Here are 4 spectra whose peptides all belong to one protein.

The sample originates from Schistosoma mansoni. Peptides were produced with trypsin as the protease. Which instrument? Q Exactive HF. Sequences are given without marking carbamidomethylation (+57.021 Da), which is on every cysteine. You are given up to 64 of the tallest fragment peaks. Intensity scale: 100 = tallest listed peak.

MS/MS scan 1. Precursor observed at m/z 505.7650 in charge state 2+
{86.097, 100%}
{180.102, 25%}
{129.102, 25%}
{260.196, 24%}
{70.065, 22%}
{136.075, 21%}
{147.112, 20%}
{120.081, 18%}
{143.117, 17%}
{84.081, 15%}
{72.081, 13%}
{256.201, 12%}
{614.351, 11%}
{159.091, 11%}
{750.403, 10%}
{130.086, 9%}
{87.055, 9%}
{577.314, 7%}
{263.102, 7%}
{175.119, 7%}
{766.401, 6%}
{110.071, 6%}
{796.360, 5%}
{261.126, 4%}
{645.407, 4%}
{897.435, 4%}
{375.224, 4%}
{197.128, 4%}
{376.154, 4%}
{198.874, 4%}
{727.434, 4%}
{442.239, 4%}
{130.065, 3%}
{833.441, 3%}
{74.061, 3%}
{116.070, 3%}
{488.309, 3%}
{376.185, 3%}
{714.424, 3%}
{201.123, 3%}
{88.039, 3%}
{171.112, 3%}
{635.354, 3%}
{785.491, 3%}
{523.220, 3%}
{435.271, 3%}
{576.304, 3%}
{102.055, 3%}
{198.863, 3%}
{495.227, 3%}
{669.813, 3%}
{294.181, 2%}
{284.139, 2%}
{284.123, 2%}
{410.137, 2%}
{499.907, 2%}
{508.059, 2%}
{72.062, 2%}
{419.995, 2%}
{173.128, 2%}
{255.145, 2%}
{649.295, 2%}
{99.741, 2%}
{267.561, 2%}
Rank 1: LM[Oxidation]DFIDIK
P(correct): 99%
Could also be: none in contention
Matched peaks: 84.081: imm. K-NH3; 86.097: imm. L/I; 88.039: imm. D; 120.081: imm. F; 129.102: y1-H2O; 130.086: y1-NH3; 147.112: y1; 197.128: b2-CH4SO; 260.196: y2; 261.126: b2; 375.224: y3; 376.154: b3; 376.185: internal DFI; 410.137: internal M[Oxidation]DF; 488.309: y4; 495.227: a4; 523.220: b4; 750.403: y6; 833.441: y7-CH4SO; 897.435: y7

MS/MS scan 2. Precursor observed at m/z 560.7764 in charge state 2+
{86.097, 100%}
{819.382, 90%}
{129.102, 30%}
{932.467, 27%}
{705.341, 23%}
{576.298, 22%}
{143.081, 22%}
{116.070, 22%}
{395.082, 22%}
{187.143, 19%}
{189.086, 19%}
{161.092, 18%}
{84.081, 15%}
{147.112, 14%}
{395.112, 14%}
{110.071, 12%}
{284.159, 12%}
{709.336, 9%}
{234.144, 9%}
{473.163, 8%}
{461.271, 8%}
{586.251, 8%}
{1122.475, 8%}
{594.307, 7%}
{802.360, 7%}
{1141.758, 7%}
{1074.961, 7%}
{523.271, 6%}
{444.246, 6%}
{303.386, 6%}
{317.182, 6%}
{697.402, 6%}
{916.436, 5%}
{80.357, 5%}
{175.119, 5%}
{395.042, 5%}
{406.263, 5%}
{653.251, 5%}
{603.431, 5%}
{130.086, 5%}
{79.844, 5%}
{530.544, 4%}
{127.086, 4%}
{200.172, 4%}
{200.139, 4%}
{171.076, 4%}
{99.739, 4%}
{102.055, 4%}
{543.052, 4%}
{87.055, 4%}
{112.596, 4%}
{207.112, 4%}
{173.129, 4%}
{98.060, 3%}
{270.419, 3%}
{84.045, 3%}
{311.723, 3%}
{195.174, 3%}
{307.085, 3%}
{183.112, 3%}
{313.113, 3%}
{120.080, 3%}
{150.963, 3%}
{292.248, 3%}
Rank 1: STINEDNLSK
P(correct): 99%
Could also be: none in contention
Matched peaks: 84.045: imm. E-H2O; 84.081: imm. K-NH3; 86.097: imm. L/I; 87.055: imm. N; 102.055: imm. E; 129.102: y1-H2O; 130.086: y1-NH3; 147.112: y1; 161.092: a2; 171.076: b2-H2O; 189.086: b2; 234.144: y2; 284.159: b3-H2O; 444.246: y4-NH3; 461.271: y4; 473.163: internal NEDN; 576.298: y5; 705.341: y6; 802.360: y7-NH3; 819.382: y7; 932.467: y8

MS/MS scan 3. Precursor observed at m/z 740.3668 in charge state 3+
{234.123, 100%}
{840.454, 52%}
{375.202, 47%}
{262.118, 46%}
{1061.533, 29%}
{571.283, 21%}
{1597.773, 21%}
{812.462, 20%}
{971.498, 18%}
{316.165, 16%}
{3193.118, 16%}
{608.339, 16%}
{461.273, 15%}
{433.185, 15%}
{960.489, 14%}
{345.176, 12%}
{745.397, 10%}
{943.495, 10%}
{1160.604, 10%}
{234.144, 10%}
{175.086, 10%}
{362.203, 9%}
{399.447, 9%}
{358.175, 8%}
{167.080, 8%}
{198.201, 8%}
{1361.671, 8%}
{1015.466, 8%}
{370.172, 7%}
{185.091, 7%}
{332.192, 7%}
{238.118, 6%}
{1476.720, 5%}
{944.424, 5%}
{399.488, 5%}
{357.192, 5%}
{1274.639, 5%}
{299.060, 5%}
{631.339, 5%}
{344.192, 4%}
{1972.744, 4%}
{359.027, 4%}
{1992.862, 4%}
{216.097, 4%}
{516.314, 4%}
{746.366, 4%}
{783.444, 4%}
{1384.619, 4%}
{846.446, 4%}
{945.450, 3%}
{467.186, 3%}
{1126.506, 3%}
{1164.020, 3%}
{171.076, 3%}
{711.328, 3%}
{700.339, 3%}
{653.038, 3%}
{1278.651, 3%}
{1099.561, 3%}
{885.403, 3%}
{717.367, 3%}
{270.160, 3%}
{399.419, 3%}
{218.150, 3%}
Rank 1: NFIPSANNSNVTNTHFVQSK
P(correct): 99%
Could also be: none in contention
Matched peaks: 167.080: internal PS-H2O; 185.091: internal PS; 216.097: internal TN; 234.123: a2; 234.144: y2; 262.118: b2; 344.192: y3-H2O; 345.176: y3-NH3; 357.192: b3-H2O; 358.175: b3-NH3; 362.203: y3; 370.172: internal PSAN; 375.202: b3; 461.273: y4; 608.339: y5; 745.397: y6; 846.446: y7; 960.489: y8; 1061.533: y9; 1160.604: y10; 1274.639: y11; 1361.671: y12

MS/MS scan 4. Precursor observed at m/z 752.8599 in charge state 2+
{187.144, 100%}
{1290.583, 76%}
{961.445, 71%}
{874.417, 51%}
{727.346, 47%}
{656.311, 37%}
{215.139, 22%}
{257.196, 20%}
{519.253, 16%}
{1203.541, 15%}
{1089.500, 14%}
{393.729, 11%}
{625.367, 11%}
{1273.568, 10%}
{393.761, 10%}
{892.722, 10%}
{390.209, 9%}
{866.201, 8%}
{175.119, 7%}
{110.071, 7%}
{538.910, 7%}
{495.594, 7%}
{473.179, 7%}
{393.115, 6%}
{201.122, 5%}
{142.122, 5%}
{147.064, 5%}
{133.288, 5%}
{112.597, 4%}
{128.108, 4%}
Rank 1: TISNQSFAHETNR
P(correct): 99%
Could also be: none in contention
Matched peaks: 110.071: imm. H; 175.119: y1; 187.144: a2; 201.122: internal IS; 215.139: b2; 390.209: y3; 519.253: y4; 656.311: y5; 727.346: y6; 874.417: y7; 961.445: y8; 1089.500: y9; 1203.541: y10; 1290.583: y11

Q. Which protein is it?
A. Ras-associating domain-containing protein (A0A3Q0KQU8).

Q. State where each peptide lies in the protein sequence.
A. LMDFIDIK (225-232), TISNQSFAHETNR (608-620), STINEDNLSK (621-630), NFIPSANNSNVTNTHFVQSK (668-687).

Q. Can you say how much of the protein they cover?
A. Coverage by residue: 51 of 1052 (5%).